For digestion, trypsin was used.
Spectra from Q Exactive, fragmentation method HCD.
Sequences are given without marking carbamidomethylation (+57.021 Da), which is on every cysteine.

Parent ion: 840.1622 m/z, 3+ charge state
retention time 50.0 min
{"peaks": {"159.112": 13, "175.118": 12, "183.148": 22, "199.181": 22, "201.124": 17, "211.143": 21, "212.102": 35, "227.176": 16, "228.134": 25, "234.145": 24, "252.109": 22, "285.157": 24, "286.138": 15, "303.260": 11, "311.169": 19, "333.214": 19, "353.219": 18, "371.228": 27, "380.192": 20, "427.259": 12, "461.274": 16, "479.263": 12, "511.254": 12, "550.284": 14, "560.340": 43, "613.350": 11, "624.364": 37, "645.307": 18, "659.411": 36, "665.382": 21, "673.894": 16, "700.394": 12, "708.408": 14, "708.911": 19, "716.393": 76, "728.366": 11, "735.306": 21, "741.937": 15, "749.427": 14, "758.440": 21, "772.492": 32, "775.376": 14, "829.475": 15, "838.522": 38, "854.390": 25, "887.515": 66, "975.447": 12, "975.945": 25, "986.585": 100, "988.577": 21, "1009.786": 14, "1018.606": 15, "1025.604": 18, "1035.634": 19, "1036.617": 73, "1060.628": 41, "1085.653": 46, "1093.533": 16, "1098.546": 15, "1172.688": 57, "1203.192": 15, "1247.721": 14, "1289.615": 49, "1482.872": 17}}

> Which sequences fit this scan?
- LN(+0.98)GIALRVPTPNVSVVDLVVQVSK - 0.90

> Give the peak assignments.
* 201.124 = a2
* 212.102 = internal PN
* 228.134 = internal VQ
* 234.145 = y2
* 286.138 = b3
* 311.169 = internal PNV
* 333.214 = y3
* 461.274 = y4
* 560.340 = y5
* 624.364 = b12++
* 659.411 = y6
* 665.382 = b13-NH3++
* 673.894 = b13++
* 708.408 = b14-H2O++
* 708.911 = b14-H2O++ 13C
* 741.937 = y14++
* 758.440 = b15-NH3++
* 772.492 = y7
* 838.522 = b8
* 887.515 = y8
* 986.585 = y9
* 1018.606 = b10-H2O
* 1036.617 = b10
* 1060.628 = y20++
* 1085.653 = y10
* 1172.688 = y11
* 1203.192 = y23++
* 1247.721 = b12
* 1482.872 = y14

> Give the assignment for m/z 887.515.
The signal at m/z 887.515 is annotated y8: the last 8 residues (DLVVQVSK), charge 1+.

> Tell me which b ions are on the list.
b3, b8, b10, b12 and b13.

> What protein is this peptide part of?
Glyceraldehyde-3-phosphate dehydrogenase (LOC104246338, A0A1U7YMI0, Nicotiana sylvestris), residues 293 to 316; it is shared, with other genes numbering 1.